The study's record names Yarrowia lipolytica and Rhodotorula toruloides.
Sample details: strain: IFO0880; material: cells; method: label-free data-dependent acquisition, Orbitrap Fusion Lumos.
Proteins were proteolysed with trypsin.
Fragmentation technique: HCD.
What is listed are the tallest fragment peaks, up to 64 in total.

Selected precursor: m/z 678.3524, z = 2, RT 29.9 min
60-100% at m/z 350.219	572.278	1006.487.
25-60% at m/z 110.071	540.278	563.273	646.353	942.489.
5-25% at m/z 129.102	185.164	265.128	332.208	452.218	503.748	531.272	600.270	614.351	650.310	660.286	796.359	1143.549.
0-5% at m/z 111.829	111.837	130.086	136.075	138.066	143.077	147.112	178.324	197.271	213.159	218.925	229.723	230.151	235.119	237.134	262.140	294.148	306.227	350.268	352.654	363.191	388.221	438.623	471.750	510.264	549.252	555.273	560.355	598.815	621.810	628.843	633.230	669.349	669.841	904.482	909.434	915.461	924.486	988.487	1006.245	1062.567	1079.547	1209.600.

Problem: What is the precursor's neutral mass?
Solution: Computed: 1354.690 Da. Method: (m/z − 1.00728) × 2.

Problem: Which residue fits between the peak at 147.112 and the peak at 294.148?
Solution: Gap 147.036: methionine (M) with oxidation, residue mass 147.035.

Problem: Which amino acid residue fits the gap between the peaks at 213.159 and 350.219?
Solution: The spacing comes out at 137.060. That corresponds to histidine (H), residue mass 137.059.

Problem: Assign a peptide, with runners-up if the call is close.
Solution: IVHPLNTESAM[+15.9949]K
Reliability: secure

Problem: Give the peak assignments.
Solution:
147.11	y1+ +K
294.15	y2+ +M[+15.9949]
452.22	y4+ +SA
796.36	y7+ +NTE
909.43	y8+ +L
1006.49	y9+ +P
503.75	y9++
1143.55	y10+ +H
572.28	y10++
621.81	y11++ +V
213.16	b2+ +IV
350.22	b3+ +H
560.36	b5+ +PL
388.22	b7++ +NT
904.48	b8+ +E
1062.57	b10+ +SA
1209.60	b11+ +M[+15.9949]
129.10	y1-H2O+
130.09	y1-NH3+
230.15	y2-CH4SO+
942.49	y9-CH4SO+
988.49	y9-H2O+
471.75	y9-CH4SO++
1079.55	y10-CH4SO+
540.28	y10-CH4SO++
563.27	y10-H2O++
332.21	b3-H2O+
185.16	a2+
646.35	prec-CH4SO++
669.35	prec-H2O++
669.84	prec-NH3++
235.12	int HP
237.13	int VH
110.07	immonium H

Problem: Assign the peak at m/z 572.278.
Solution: The peak at m/z 572.278 is y10++: the last 10 residues (HPLNTESAMK), charge 2+.

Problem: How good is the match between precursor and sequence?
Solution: Theoretical m/z = 678.3530, thus error = -0.9 ppm.

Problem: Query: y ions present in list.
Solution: y1, y2, y4, y7, y8, y9, y10 and y11.